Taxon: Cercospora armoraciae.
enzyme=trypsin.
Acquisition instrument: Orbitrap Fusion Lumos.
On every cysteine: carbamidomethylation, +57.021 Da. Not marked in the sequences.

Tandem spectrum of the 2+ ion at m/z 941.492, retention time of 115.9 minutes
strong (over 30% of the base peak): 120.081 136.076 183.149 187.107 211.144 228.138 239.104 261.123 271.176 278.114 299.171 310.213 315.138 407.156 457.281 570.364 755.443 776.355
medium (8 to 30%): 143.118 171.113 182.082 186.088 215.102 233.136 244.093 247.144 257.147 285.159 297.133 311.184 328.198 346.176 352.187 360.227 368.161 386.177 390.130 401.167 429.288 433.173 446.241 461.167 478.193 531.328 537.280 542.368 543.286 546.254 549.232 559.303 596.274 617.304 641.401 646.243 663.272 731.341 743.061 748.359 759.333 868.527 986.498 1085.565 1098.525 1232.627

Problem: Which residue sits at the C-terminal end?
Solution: Tyrosine (Y)

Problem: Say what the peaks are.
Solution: y1 182.082; y2 239.104; y3 352.187; b2 278.114; b3 407.156; b4 478.193; b5 549.232; b7 663.272; b8 776.355; b10 986.498; b11 1085.565; b12 1232.627; b3-NH3 390.130; b4-NH3 461.167; b7-NH3 646.243; b8-NH3 759.333; a8 748.359; int AGG 186.088; int AGGI 299.171; int PIV 310.213; int IVF 360.227; int PIVF 457.281; int PIVFI 570.364; int PIVFIA 641.401; F immonium 120.081; Y immonium 136.076

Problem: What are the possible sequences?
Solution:
- YNEAAGGIPIVFIAGGLGY, 99%

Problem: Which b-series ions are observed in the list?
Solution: b2, b3, b4, b5, b7, b8, b10, b11 and b12.

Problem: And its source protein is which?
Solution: AB hydrolase-1 domain-containing protein (CKM354_000707500, A0A9P3FH57, Cercospora kikuchii), residues 49 to 67; number of other genes with the same peptide: 1.

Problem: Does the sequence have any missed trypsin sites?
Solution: No.